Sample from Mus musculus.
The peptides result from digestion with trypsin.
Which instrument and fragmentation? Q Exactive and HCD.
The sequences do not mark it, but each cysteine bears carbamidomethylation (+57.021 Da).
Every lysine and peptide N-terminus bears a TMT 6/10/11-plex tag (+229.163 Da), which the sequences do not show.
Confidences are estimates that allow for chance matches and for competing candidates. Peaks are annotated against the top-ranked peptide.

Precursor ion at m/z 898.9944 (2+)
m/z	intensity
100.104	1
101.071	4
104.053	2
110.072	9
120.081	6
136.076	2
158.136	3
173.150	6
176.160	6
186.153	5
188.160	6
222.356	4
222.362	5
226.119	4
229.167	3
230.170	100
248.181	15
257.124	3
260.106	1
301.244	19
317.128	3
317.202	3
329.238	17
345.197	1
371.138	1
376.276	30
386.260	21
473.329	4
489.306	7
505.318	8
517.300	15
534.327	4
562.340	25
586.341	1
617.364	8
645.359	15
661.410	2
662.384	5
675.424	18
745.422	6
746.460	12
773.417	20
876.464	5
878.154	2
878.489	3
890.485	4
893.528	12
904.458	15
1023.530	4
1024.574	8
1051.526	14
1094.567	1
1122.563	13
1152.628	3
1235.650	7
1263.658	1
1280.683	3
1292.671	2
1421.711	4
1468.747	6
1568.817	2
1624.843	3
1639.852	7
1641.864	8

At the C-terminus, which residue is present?
K, lysine.

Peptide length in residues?
12 residues long.

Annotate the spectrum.
y1 +K at 376.276; y2 +E at 505.318; y3 +G at 562.340; y4 +L at 675.424; y5 +A at 746.460; y6 +F at 893.528; y7 +M at 1024.574; y8 +Q at 1152.628; y9 +Q at 1280.683; y11 +GM at 1468.747; b1 +V at 329.238; b2 +G at 386.260; b3 +M at 517.300; b4 +Q at 645.359; b5 +Q at 773.417; b6 +M at 904.458; b7 +F at 1051.526; b8 +A at 1122.563; b9 +L at 1235.650; b10 +G at 1292.671; b11 +E at 1421.711; y9-NH3 at 1263.658; a1 at 301.244; a3 at 489.306; a4 at 617.364; a5 at 745.422; a6 at 876.464; a7 at 1023.530; a8 at 1094.567; parent-NH3^2 at 890.485; int. QQ at 257.124; int. MQ at 260.106; int. GMQ at 317.128; immonium Q at 101.071; immonium M at 104.053; immonium F at 120.081; intact tag at 230.170

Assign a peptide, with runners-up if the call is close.
VGMQQMFALGEK
Confidence: very high, 99%